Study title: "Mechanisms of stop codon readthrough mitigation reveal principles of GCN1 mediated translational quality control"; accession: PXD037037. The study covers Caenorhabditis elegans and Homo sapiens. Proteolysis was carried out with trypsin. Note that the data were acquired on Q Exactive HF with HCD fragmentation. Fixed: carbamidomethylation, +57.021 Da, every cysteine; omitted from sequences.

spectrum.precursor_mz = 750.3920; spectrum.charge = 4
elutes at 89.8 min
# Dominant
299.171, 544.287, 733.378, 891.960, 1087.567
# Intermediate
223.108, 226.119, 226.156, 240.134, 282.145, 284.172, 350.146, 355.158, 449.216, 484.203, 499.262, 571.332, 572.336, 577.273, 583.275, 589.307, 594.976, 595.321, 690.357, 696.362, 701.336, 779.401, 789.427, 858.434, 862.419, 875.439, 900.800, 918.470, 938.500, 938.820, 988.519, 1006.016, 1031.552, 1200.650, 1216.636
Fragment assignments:
- 284.172: y_2+
- 499.262: y_4+
- 733.378: y_6+
- 862.419: y_7+
- 1087.567: y_9+
- 544.287: y_9++
- 1200.650: y_10+
- 779.401: y_13++
- 891.960: y_15++
- 594.976: y_15+++
- 1006.016: y_17++
- 900.800: y_23+++
- 938.500: y_24+++
- 299.171: b_3+
- 875.439: b_8+
- 988.519: b_9+
- 1216.636: b_11+
- 282.145: b_3-NH3+
- 226.119: int(PQ)
- 226.156: int(PK)
- 350.146: int(PDH)
- 449.216: int(PDHV)
- 484.203: int(EPQE)
- 577.273: int(PDHVQ)
- 583.275: int(PQEEV)
- 589.307: int(PKEPH)
- 690.357: int(PDHVQI)
- 696.362: int(PQEEVL)
Interpretation: NALPDHVQIVEPQEEVLPKEPHSQHK, probability 90%
Intensity explained: 79%; Bond coverage: 12 of 25; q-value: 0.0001; Species: Caenorhabditis elegans; Observed mass: 2997.539 Da; Residues whose order the peaks leave open: N1-A2, P4-Q8, V10-E11, P12-Q13, E14-V16, P18-K19, P21-H22, S23-Q24, H25-K26